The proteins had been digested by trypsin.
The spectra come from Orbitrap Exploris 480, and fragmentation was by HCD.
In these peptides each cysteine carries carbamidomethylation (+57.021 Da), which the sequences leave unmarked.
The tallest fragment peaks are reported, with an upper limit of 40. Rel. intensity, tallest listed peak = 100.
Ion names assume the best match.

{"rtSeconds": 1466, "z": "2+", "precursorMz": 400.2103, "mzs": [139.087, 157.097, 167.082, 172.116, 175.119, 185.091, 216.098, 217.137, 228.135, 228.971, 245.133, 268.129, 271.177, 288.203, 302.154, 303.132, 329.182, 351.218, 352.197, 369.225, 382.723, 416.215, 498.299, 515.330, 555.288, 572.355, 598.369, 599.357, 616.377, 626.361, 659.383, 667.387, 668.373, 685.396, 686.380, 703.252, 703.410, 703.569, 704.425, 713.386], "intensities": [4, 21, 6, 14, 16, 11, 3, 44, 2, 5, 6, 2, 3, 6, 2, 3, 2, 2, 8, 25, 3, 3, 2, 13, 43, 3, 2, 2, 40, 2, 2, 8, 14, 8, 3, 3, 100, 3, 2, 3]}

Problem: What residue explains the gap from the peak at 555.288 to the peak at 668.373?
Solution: Delta = 113.085; match: leucine or isoleucine (L/I) (residue mass 113.084).

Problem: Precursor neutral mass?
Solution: (m/z − 1.00728) × 2 = 798.406 Da.

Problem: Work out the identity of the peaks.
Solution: {"175.119": "y1", "369.225": "y3", "555.288": "y5", "668.373": "y6", "245.133": "b2", "302.154": "b3", "351.218": "y3-H2O", "352.197": "y3-NH3", "217.137": "a2"}

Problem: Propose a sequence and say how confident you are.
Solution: MLGEPPR (95%)

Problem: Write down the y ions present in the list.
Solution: y1, y3, y5 and y6.

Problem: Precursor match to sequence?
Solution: That is an error of +0.3 ppm, since the calculated m/z is 400.2102.